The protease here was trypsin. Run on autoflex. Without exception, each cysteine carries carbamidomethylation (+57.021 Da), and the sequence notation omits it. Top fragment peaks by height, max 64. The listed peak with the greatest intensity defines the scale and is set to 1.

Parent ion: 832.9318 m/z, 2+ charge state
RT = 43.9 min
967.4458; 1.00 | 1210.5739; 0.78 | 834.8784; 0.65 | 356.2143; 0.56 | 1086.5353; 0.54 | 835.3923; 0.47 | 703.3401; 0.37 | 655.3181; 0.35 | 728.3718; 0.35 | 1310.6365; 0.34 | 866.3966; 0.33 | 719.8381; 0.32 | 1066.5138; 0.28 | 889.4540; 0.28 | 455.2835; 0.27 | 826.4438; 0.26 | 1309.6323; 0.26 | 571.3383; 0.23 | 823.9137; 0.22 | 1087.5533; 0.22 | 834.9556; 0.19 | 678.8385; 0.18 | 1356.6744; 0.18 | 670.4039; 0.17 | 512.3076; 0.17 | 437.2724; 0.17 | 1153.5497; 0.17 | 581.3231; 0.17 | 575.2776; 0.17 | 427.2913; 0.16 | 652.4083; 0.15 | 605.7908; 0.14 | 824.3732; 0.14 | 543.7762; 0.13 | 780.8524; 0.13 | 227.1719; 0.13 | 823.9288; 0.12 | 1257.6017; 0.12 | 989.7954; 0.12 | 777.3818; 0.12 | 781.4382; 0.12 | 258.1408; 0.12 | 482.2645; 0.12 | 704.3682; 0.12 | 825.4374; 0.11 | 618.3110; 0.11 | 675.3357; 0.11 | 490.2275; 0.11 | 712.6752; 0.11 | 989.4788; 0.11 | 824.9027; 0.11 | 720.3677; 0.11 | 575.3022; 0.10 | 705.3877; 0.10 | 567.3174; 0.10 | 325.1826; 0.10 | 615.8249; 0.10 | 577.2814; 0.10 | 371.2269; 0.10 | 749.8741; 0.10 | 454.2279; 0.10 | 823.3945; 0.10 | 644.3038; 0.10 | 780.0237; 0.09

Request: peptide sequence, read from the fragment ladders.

Precursor record: m/z 832.9318 | charge 2+ | neutral mass 1663.849 Da.

y-ion series, C-terminus onward, starting at 19.018 (water plus a proton):
y(n) 575.2776: +556.2598 = a stretch of undetermined residues
y(n) 703.3401: +128.0625 = Q
y(n) 866.3966: +163.0565 = Y
y(n) 967.4458: +101.0492 = T
y(n) 1066.5138: +99.0680 = V
y(n) 1153.5497: +87.0359 = S
y(n) 1210.5739: +57.0242 = G
y(n) 1309.6323: +99.0584 = V
Between the last y ion and the whole peptide (MH+): 355.22 = a stretch of undetermined residues

The b ladder begins at 1.007 (a proton) and is read from the N-terminus:
b2 227.1719: +226.1646 = a gap consistent with L/I + L/I
b3 356.2143: +129.0424 = E
b4 455.2835: +99.0692 = V
b5 512.3076: +57.0241 = G

Putting the steps together: <gap 226.1646>EVGSVTYQ<gap 556.2598>. This is not a full sequence.

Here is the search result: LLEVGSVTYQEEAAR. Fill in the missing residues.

226.1646 Da is LL, whose residues add up to 226.168.
556.2598 Da is EEAAR, whose residues add up to 556.261.
Its calculated mass is 1663.842 Da, and the precursor gives 1663.849.

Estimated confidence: very high, 99%
Fragment annotation:
967.4458: y8
1210.5739: y11
356.2143: b3
703.3401: y6
655.3181: y12 2+
1310.6365: y12 isotope
866.3966: y7
719.8381: y13 2+
1066.5138: y9
455.2835: b4
1309.6323: y12
512.3076: b5
437.2724: b4-H2O
1153.5497: y10
581.3231: b6-H2O
575.2776: y5
427.2913: a4
605.7908: y11 2+
227.1719: b2
823.9288: p-H2O 2+
781.4382: b8-H2O
577.2814: y10 2+